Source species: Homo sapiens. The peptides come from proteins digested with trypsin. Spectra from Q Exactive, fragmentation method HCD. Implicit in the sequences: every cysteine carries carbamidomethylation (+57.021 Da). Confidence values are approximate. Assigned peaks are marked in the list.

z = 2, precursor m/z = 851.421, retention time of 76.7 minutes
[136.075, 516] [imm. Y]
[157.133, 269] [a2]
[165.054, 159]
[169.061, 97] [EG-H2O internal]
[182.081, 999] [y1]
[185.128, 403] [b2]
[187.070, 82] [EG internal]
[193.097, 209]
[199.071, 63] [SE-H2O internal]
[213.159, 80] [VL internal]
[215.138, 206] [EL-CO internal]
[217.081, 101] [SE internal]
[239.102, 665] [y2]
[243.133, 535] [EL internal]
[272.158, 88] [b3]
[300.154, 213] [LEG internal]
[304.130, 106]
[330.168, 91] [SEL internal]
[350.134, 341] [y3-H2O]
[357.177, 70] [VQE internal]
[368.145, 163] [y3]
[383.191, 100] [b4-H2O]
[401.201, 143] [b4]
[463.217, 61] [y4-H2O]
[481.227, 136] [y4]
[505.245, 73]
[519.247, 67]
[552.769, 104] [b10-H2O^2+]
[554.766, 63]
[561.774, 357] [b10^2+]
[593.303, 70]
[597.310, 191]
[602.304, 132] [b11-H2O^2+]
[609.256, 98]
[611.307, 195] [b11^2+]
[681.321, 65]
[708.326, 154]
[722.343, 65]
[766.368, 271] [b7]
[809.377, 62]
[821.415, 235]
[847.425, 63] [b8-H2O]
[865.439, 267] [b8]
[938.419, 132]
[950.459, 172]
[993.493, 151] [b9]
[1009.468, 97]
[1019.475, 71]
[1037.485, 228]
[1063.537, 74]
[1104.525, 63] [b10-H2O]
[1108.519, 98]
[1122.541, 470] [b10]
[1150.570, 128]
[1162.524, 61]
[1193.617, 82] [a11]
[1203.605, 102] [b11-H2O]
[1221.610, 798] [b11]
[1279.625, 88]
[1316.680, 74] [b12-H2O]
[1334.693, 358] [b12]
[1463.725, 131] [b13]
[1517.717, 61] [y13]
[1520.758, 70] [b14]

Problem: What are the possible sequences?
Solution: LASELDHVQEVLEGY
Probability: 99%

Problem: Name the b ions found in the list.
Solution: b2, b3, b4, b7, b8, b9, b10, b11, b12, b13 and b14.

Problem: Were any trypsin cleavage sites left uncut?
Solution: Zero.

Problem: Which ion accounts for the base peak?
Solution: The annotation at m/z 182.081 is y1, which stands for the last residue (Y), charge 1+.

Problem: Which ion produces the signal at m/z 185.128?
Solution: It is b2 at m/z 185.128: the first 2 residues (LA), charge 1+.